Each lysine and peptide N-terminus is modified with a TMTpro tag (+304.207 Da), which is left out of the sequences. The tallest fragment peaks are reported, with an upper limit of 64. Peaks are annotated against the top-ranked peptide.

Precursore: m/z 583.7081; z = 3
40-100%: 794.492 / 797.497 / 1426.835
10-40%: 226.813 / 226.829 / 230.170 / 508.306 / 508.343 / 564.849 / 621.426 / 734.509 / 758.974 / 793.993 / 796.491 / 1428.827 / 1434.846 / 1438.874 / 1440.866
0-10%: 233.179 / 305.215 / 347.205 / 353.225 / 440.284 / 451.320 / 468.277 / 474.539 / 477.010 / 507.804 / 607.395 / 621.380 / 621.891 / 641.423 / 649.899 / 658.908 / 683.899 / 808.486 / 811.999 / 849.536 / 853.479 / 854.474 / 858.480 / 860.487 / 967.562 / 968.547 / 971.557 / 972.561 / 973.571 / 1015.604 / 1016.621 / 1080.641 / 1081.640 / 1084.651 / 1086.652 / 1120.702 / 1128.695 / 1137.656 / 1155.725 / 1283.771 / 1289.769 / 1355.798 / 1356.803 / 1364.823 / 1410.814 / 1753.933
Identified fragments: 451.320 y1 | 508.343 y2 | 621.426 y3 | 734.509 y4 | 849.536 y5 | 641.423 y6 2+ | 468.277 b1 | 1015.604 b3 | 508.306 b3 2+ | 1128.695 b4 | 564.849 b4 2+ | 649.899 b6 2+ | 440.284 a1 | 305.215 intact tag
Candidates, best first:
1. YKDLIGK 60%
2. YKDILGK 35%
The I/L forms fit the peaks equally well.
Observed mass: 1748.102 Da

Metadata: Enzymatic digestion was performed using trypsin. For these measurements the instrument was Orbitrap Fusion Lumos.